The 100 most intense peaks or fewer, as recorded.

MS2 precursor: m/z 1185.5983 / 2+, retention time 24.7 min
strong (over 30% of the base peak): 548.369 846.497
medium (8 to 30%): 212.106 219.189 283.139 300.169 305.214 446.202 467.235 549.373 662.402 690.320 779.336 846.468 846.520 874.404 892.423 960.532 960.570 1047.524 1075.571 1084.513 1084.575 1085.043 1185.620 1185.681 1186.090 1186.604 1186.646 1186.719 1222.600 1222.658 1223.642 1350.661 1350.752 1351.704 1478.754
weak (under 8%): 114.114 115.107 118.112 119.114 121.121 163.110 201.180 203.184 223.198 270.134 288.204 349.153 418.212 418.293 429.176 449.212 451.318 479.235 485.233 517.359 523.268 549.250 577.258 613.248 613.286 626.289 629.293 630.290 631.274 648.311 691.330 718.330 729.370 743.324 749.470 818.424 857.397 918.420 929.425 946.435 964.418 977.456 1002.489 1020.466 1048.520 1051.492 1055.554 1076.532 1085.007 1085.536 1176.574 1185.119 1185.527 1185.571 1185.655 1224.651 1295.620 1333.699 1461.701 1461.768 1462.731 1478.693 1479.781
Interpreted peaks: 548.37: y2 | 846.50: y5 | 1075.57: y7 | 283.14: PNA internal | 779.34: b7 | 892.42: b8 | 549.37: y2 13C | 446.20: PNAY internal | 662.40: y3 | 874.40: b8-H2O | 1222.66: y8 | 960.53: y6 | 1478.75: y10 | 305.21: cleaved tag | 485.23: b5 | 648.31: b6 | 121.12: tag reporter | 118.11: tag reporter | 451.32: y1 | 1295.62: b11 | 1002.49: b9-H2O | 119.11: tag reporter | 1020.47: b9 | 631.27: b6-NH3 | 630.29: b6-H2O | 1176.57: parent-H2O++ | 114.11: tag reporter | 115.11: tag reporter | 349.15: NAY internal | 479.24: AYML internal | 1461.70: y10-NH3
Peptide call: TTPNAYMLQQFDNPSNPK[+304.2054] (prob. 99%)
Modifications: an iTRAQ 8-plex tag on K18; Chemical formula: C97[13C]7H160N27[15N]O33S; Theoretical neutral mass: 2369.1629 Da; Precursor error: +8.1 ppm; Share of listed intensity explained: 43%; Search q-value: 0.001; Observed mass: 2369.182 Da; Order not shown by the fragments: T1-A5, P14-S15

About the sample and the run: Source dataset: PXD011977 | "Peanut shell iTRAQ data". The sample was sourced from Arachis hypogaea. Sample details: run type: fraction series; material: shell; extract: high-pH reversed-phase peptide fraction; itraq channels: mixed treatment conditions. Digestion protease: trypsin. Analysis was carried out on TripleTOF 5600.